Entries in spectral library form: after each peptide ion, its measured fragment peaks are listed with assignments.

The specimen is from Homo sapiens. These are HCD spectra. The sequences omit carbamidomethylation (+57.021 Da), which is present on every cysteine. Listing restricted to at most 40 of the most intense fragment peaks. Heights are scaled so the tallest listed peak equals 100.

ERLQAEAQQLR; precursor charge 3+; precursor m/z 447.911
110.071 18
120.081 28
129.102 41
130.050 13
136.076 26
149.023 65
175.119 61 y1
201.087 16 internal-AE
249.159 13
263.658 15
268.140 13 b2-H2O
269.124 14 b2-NH3
276.166 19
286.148 19 b2
288.202 32 y2
301.128 14
343.015 30
359.027 14
360.028 14
361.025 66
381.224 30 b3-H2O
390.210 14
398.250 36 y3-H2O
399.237 19 b3
416.260 76 y3
509.285 24 b4-H2O
510.273 20
527.294 79 b4
544.318 55 y4
553.274 14
563.291 15
570.335 30 a5
580.320 28 b5-H2O
581.311 14
598.330 48 b5
615.356 100 y5
709.360 15 b6-H2O
726.394 18 y6-H2O
727.373 41 b6
744.397 14 y6
Match probability: 0.99

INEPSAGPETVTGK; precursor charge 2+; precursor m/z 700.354
101.071 15
102.055 19 imm(E)
110.071 27
120.081 20
129.102 100 y1-H2O
136.076 17
137.116 66
147.076 23
159.076 12 internal-SA
166.053 19
175.119 14
185.092 17 internal-PS
185.164 40
201.123 16 internal-TV
204.133 15 y2
211.108 15 b2-NH3
213.160 28
226.082 14 internal-NE-H2O
228.134 87 b2
230.150 16
244.092 30 internal-NE
253.085 13
305.181 17 y3
340.151 16 b3-NH3
357.177 32 b3
505.297 14 y5
522.271 35 y11^2
565.832 15
691.353 12 precursor-H2O^2
692.885 18
693.383 20
716.439 18
731.396 21 y7
788.416 41 y8
831.461 13
859.449 19 y9
922.472 12
943.503 14
946.480 20 y10
1043.535 86 y11
Match probability: 0.99